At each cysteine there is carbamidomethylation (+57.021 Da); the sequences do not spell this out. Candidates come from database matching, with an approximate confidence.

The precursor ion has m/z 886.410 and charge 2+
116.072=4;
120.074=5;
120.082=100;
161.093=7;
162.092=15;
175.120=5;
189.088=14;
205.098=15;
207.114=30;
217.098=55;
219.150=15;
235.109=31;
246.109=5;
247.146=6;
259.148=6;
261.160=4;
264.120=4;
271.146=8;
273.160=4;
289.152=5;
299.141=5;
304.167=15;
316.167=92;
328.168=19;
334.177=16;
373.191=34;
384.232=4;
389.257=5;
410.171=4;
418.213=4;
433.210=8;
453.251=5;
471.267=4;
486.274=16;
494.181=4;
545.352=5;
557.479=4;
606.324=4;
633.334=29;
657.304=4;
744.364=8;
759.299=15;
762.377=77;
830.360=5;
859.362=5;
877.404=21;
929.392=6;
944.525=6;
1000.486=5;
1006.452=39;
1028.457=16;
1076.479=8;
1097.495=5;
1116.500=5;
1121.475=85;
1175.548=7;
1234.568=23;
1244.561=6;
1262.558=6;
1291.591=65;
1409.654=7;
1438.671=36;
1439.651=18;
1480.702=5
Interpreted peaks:
| m/z | ion |
|---|---|
| 120.082 | imm F |
| 161.093 | int(ST-CO) |
| 189.088 | int(ST) |
| 205.098 | int(FG) |
| 207.114 | a2 |
| 217.098 | b2-H2O |
| 219.150 | int(VF-CO) |
| 235.109 | b2 |
| 246.109 | y3-H2O |
| 247.146 | int(VF) |
| 264.120 | y3 |
| 304.167 | int(VFG) |
| 316.167 | b3-H2O |
| 334.177 | b3 |
| 433.210 | int(FGID) |
| 633.334 | y6 |
| 744.364 | y7-H2O |
| 762.377 | y7 |
| 877.404 | y8 |
| 1006.452 | y9 |
| 1121.475 | y10 |
| 1234.568 | y11 |
| 1291.591 | y12 |
Best hit: FSVFGIDEDERNVSTG
Assignment confidence: 0.99
Formula: C76H114N20O29 | Theoretical neutral mass: 1770.8061 Da | Matched intensity: 69% | Source protein: Synaptotagmin-12 (SYT12, Q8IV01) | Protein's organism: Homo sapiens | Order not fixed by the main ion series: F1-S2, R11-V13, S14-G16

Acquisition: Biological source: Homo sapiens. The spectra were recorded with HCD fragmentation.